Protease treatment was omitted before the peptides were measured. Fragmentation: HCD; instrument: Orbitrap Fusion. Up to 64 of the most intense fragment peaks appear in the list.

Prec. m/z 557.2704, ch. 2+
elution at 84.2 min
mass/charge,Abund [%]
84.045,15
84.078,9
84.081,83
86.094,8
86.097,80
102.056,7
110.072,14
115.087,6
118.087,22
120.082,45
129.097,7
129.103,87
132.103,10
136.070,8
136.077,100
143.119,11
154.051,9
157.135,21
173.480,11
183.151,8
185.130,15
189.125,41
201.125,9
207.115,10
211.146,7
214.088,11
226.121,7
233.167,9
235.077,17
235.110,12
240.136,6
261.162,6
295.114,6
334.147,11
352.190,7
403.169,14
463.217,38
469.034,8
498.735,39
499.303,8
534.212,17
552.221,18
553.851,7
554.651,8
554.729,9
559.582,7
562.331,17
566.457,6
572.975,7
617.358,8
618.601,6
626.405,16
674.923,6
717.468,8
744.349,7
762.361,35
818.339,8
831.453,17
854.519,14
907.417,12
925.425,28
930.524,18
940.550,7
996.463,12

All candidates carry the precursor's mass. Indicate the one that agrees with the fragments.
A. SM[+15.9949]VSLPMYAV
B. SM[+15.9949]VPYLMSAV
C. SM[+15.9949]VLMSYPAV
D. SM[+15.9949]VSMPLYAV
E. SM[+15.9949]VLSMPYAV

SM[+15.9949]VSMPLYAV, labeled D.

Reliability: 99%
Annotation: 118.087 y1 | 189.125 y2 | 352.190 y3 | 562.331 y5 | 235.077 b2 | 334.147 b3 | 552.221 b5 | 762.361 b7 | 925.425 b8 | 996.463 b9 | 403.169 b4-H2O | 534.212 b5-H2O | 744.349 b7-H2O | 907.417 b8-H2O | 86.097 immonium L/I | 136.077 immonium Y